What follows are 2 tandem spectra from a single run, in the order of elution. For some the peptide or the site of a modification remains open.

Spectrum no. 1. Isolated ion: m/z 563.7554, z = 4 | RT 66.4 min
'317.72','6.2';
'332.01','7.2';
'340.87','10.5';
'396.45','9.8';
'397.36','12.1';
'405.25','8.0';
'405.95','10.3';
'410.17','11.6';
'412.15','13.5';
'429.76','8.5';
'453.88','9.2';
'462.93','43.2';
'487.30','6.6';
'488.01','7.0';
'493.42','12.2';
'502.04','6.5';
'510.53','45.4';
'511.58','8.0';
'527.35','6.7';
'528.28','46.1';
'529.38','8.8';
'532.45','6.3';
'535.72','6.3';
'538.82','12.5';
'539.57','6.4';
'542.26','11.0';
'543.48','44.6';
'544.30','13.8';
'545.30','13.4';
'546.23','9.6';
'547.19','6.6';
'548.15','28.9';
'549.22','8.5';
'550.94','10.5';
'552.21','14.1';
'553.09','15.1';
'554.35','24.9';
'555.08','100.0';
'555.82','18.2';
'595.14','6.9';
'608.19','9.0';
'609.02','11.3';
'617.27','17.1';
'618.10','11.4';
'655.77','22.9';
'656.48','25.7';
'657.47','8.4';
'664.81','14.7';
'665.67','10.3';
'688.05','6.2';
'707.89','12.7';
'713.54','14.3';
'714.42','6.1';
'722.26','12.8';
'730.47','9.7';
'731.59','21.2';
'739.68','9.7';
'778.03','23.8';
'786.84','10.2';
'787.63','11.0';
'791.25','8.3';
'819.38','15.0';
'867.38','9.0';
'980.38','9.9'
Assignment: GGGHHSFEDAHTPMLQM(+15.99)YSK(+6.02)
Confidence: likely
Fragment matches:
- 510.53: y8²⁺
- 664.81: y11²⁺
- 786.84: y13²⁺
- 340.87: b7²⁺
- 405.25: b8²⁺
- 462.93: b9²⁺
- 731.59: b14²⁺
- 488.01: b14³⁺
- 617.27: b12²⁺ or b17³⁺
- 713.54: y18³⁺ or y12-H2O²⁺
- 722.26: y12²⁺ or b14-H2O²⁺
- 791.25: y6 or b8-H2O

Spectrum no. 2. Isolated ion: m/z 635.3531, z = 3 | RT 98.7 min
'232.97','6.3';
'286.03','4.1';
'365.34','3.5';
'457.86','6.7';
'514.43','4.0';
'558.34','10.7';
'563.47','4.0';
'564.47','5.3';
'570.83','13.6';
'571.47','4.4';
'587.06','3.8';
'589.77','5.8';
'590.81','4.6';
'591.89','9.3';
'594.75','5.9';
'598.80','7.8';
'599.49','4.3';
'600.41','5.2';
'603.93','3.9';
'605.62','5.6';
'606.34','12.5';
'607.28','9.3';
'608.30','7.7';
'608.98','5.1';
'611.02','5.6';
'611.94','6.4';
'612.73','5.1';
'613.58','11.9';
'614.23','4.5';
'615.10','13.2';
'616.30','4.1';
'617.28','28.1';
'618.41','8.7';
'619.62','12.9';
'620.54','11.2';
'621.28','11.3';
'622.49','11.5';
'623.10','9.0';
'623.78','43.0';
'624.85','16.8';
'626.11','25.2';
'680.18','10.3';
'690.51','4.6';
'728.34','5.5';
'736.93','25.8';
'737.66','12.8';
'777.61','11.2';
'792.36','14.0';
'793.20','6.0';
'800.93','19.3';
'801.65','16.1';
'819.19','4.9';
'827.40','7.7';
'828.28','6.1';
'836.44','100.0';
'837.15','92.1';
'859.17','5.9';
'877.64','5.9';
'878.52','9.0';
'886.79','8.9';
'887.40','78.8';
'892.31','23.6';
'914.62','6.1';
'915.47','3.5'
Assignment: MTAQNFAIIHSPIDVLK(+6.02)
Confidence: near certain
Elemental formula: C80[13C]6H140N22O24S | Calculated mass: 1903.0333 Da | Precursor mass error: +2.2 ppm | Order not fixed by the main ion series: P12-D14, V15-K17
Fragment matches:
- 365.34: y3
- 690.51: y6
- 777.61: y7
- 914.62: y8
- 457.86: y8²⁺
- 514.43: y9²⁺
- 570.83: y10²⁺
- 606.34: y11²⁺
- 680.18: y12²⁺
- 736.93: y13²⁺
- 800.93: y14²⁺
- 836.44: y15²⁺
- 558.34: y15³⁺
- 887.40: y16²⁺
- 591.89: y16³⁺
- 232.97: b2
- 564.47: b10²⁺
- 915.47: y8 M+1

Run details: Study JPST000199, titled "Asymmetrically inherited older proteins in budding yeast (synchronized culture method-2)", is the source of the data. Derived from Saccharomyces cerevisiae. The sample: run type: fraction series; material: daughter cells; time: one synchronized cell cycle from virgin G1 cells; fraction: 15. Protease: trypsin. Run on LTQ Orbitrap. MS2 resolution: low (0.5 m/z tolerance).